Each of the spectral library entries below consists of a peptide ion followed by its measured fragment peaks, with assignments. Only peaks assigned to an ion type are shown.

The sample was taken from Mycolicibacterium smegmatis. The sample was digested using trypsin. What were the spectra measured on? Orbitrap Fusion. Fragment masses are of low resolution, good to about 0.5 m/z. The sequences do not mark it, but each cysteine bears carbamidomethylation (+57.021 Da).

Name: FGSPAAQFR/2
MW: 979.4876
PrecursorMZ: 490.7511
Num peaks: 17
175.07 45 y1
177.17 22 a2
205.06 60 b2
292.14 17 b3
322.15 10 y2
345.29 66 y6^2
450.25 17 y3
503.30 10 a6 or y4-18
504.23 12 y4-17
521.26 73 y4
522.24 18 y4 M+1
592.37 73 y5
593.31 20 y5 M+1
689.41 100 y6
690.40 20 y6 M+1
776.40 11 y7
833.44 25 y8
ID confidence: 99%

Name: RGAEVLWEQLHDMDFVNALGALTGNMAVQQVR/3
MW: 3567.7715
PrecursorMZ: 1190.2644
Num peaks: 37
159.10 5 imm(W)
175.22 12 y1
402.30 5 y3
414.21 7 b4
471.21 6 b8^2
513.27 9 b5
530.36 10 y4
598.45 8 a6
626.37 15 b6
627.41 6 b6 M+1
629.43 10 y5
660.67 16 b11^2
700.35 9 y6
701.40 5 y6 M+1
718.10 42 b12^2
783.50 12 b13^2
812.51 10 b7
831.53 5 y7
841.23 100 b14^2
914.75 38 b15^2
941.59 15 b8
964.28 18 b16^2
1002.53 15 y9
1021.27 42 b17^2
1056.79 44 b18^2
1103.64 21 y10
1141.96 11 b20^2
1154.68 13 a10
1182.69 18 b10
1183.67 10 b10 M+1
1216.70 13 y11
1217.70 11 y11 M+1
1287.67 6 y12
1288.73 5 y12 M+1
1319.77 6 b11
1344.76 20 y13
1345.73 19 y13 M+1
ID confidence: 99%

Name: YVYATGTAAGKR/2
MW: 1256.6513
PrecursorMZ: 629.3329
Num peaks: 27
175.15 34 y1
235.12 100 a2
263.12 42 b2
360.25 8 y3
381.33 15 y8^2
416.90 13 y9^2
426.23 10 b3
431.25 13 y4
497.29 3 b4
498.55 17 y10^2
502.44 14 y5
503.33 3 y5 M+1
598.30 7 b5
603.28 11 y6
620.65 29 p-18^2
660.49 41 y7
661.36 9 y7 M+1
761.51 67 y8
762.39 9 y8 M+1
832.57 50 y9
833.49 12 y9 M+1
978.49 10 y10-17
995.66 86 y10
996.57 29 y10 M+1
1083.68 4 b11
1094.83 4 y11
1095.76 3 y11 M+1
ID confidence: 99%

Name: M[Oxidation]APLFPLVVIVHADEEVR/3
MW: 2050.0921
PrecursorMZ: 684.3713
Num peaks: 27
175.14 19 y1
191.07 100 a2
219.06 29 b2
274.22 23 y2
316.20 12 b3
401.28 12 a4
428.23 13 y7^2
477.83 15 y8^2
492.89 20 b9^2 or y13^3
532.23 17 y4
534.28 12 y9^2
633.71 16 y11^2
690.11 12 y12^2
718.46 29 y6
719.40 12 y6 M+1
738.72 78 y13^2
812.12 36 y14^2
855.47 47 y7
856.48 26 y7 M+1
889.51 16 b16^2
954.56 39 y8
955.56 26 y8 M+1
1067.60 32 y9
1068.60 27 y9 M+1
1166.66 34 y10
1167.63 29 y10 M+1
1265.71 12 y11
ID confidence: 99%

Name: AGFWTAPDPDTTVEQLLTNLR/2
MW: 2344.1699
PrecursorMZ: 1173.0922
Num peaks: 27
120.21 12 imm(F)
159.03 100 imm(W)
175.16 25 y1
276.17 24 b3
288.15 22 y2
385.20 15 y3-17
402.23 37 y3
434.16 25 a4
462.15 22 b4
503.20 30 y4
545.26 31 b5-18
563.24 11 b5
616.26 74 y5 or b6-18
634.26 31 b6
635.34 10 b6 M+1
729.53 26 y6
750.43 25 y13^2
856.55 36 y15^2
891.98 23 y16^2
969.59 9 y8-17
986.64 33 y8
987.61 11 y8 M+1
1186.68 21 y10
1287.82 27 y11
1499.83 20 y13
1500.72 13 y13 M+1
1711.79 13 y15 or b16-18
ID confidence: 99%

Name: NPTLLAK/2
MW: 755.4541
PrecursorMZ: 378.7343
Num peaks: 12
129.12 60 y1-18
147.09 72 y1
184.09 8 a2
195.15 14 b2-17
212.06 6 b2
218.16 100 y2
322.12 78 y6^2
331.25 55 y3
444.38 17 y4
545.34 21 y5
546.34 6 y5 M+1
592.30 3 b6-18
ID confidence: 99%